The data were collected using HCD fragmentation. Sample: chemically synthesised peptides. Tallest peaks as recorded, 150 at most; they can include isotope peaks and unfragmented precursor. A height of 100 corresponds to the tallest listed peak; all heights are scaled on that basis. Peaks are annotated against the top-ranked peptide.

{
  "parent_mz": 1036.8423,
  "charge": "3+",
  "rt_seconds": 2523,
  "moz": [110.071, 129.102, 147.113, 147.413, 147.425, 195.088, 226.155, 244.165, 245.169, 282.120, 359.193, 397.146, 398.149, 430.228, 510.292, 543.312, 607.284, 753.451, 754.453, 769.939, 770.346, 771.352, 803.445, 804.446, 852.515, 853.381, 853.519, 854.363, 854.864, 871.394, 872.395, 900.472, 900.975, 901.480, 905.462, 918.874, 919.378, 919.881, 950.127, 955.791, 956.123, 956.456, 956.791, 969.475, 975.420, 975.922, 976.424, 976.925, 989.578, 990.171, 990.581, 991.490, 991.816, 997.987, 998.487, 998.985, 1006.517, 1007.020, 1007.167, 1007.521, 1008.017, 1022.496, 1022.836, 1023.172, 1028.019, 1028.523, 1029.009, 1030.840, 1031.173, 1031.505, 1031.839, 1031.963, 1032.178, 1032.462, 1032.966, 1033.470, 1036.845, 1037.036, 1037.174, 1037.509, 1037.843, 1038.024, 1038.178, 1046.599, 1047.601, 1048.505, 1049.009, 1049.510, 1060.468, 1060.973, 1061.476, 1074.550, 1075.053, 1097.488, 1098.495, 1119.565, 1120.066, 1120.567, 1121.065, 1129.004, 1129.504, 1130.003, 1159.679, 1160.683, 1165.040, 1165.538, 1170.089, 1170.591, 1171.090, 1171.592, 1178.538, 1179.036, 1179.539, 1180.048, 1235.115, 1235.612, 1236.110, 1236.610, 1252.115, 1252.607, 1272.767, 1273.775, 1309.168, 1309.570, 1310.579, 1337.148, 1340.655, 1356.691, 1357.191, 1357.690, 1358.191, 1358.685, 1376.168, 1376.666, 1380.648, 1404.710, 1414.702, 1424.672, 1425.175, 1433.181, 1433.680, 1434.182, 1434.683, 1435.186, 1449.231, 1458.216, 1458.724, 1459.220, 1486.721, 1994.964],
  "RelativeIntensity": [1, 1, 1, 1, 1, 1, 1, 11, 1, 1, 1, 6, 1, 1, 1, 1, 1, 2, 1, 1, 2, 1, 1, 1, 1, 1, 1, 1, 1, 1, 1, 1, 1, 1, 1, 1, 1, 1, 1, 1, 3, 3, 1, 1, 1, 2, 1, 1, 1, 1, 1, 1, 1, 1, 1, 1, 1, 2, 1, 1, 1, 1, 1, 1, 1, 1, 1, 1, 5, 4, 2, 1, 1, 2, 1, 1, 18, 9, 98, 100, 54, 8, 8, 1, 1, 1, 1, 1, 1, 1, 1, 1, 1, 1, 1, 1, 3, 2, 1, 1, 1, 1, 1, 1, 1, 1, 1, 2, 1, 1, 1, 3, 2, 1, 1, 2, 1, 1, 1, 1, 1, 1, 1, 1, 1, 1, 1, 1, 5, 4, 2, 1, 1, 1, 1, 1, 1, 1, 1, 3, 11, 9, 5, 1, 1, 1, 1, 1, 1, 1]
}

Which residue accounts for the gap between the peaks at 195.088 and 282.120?
The peaks are 87.032 apart, matching serine (S) with residue mass 87.032.

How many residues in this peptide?
28 residues long.

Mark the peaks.
147.11 y1 +K | 244.17 y2 +P | 359.19 y3 +D | 430.23 y4 +A | 543.31 y5 +L | 753.45 y7 +PL | 852.52 y8 +V | 989.58 y9 +H | 1046.60 y10 +G | 1159.68 y11 +L | 1272.77 y12 +L | 769.94 y14++ +HE | 900.47 y16++ +TC[+57.0215] | 1006.52 y18++ +PD | 1119.57 y20++ +PE | 1170.09 y21++ +T | 1356.69 y24++ +PLY | 195.09 b2 +HG | 282.12 b3 +S | 397.15 b4 +D | 607.28 b6 +PL | 770.35 b7 +Y | 871.39 b8 +T | 1097.49 b10 +PE | 1309.57 b12 +PD | 854.36 b15++ +TC[+57.0215]H | 918.87 b16++ +E | 975.42 b17++ +L | 1031.96 b18++ +L | 1060.47 b19++ +G | 1129.00 b20++ +H | 1178.54 b21++ +V | 1433.18 b26++ | 129.10 y1-H2O | 226.16 y2-H2O | 853.38 b8-H2O | 1030.84 parent-H2O+++ | 1031.17 parent-NH3+++ | 1036.85 parent+++ | 510.29 internal PLLAD | 110.07 imm H | 245.17 y2 isotope | 398.15 b4 isotope | 754.45 y7 isotope | 771.35 b7 isotope | 853.52 y8 isotope | 854.86 b15++ isotope | 872.40 b8 isotope | 900.98 y16++ isotope | 901.48 y16++ 2nd isotope | 919.38 b16++ isotope | 919.88 b16++ 2nd isotope | 975.92 b17++ isotope | 976.42 b17++ 2nd isotope | 976.93 b17++ 3rd isotope | 990.58 y9 isotope | 1007.02 y18++ isotope | 1007.52 y18++ 2nd isotope | 1008.02 y18++ 3rd isotope | 1031.51 parent-NH3+++ isotope | 1031.84 parent-NH3+++ 2nd isotope | 1032.18 parent-NH3+++ 3rd isotope | 1032.46 b18++ isotope | 1032.97 b18++ 2nd isotope | 1033.47 b18++ 3rd isotope | 1047.60 y10 isotope | 1060.97 b19++ isotope | 1061.48 b19++ 2nd isotope | 1098.50 b10 isotope | 1120.07 y20++ isotope | 1120.57 y20++ 2nd isotope | 1121.07 y20++ 3rd isotope | 1129.50 b20++ isotope | 1130.00 b20++ 2nd isotope | 1160.68 y11 isotope | 1170.59 y21++ isotope | 1171.09 y21++ 2nd isotope | 1171.59 y21++ 3rd isotope | 1179.04 b21++ isotope | 1179.54 b21++ 2nd isotope | 1180.05 b21++ 3rd isotope | 1273.78 y12 isotope | 1310.58 b12 isotope

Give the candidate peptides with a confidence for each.
HGSDPLYTPEPDTC[+57.0215]HELLGHVPLLADPK [confident, 99%]

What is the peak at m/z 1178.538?
The ion b21++ accounts for m/z 1178.538: the first 21 residues (HGSDPLYTPEPDTCHELLGHV), charge 2+.

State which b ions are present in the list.
b2, b3, b4, b6, b7, b8, b10, b12, b15, b16, b17, b18, b19, b20, b21 and b26.